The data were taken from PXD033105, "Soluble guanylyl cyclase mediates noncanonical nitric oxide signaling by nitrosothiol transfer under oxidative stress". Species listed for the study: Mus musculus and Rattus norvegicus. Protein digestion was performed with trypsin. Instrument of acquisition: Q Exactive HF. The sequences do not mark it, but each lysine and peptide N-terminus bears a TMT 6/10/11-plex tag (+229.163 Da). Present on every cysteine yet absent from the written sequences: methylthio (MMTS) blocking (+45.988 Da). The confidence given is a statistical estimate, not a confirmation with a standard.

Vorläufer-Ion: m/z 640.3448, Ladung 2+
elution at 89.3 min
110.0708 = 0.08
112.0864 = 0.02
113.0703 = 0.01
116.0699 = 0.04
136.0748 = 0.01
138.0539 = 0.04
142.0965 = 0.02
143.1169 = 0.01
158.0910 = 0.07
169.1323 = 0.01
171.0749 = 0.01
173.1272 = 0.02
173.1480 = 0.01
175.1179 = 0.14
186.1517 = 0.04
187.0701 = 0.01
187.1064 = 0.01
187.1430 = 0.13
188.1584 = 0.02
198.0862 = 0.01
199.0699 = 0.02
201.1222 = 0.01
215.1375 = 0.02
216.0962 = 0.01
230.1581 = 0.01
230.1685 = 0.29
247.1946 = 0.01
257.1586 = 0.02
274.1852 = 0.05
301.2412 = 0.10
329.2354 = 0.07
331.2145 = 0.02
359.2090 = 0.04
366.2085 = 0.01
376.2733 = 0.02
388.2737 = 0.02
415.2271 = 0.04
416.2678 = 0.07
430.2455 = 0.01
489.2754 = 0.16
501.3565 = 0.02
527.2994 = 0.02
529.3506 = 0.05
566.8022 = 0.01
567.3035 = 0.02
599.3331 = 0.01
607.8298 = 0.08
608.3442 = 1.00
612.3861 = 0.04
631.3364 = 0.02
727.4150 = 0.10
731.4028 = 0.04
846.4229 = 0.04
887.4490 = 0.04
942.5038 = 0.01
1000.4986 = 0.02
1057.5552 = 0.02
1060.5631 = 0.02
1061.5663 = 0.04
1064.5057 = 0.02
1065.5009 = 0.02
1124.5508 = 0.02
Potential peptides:
- VSLM(ox)DQSVR	99%
PTMs: oxidation on M4; Explained intensity: 68%; Bonds covered: 6 of 8; Residues the ladder does not order: M4-D5, Q6-S7
Annotation: prec-CH4SO^2+ 608.34; tag ion 230.17; y4 489.28; y1 175.12; a1 301.24; b5-CH4SO 727.42; b2 416.27; b1 329.24; y1-NH3 158.09; b3 529.35; y2 274.19; b4-CH4SO 612.39; y8-CH4SO 887.45; a3 501.36; a2 388.27; y2-NH3 257.16; Imm-R-NH3 112.09; prec-H2O^2+ 631.34; b7-CH4SO 942.50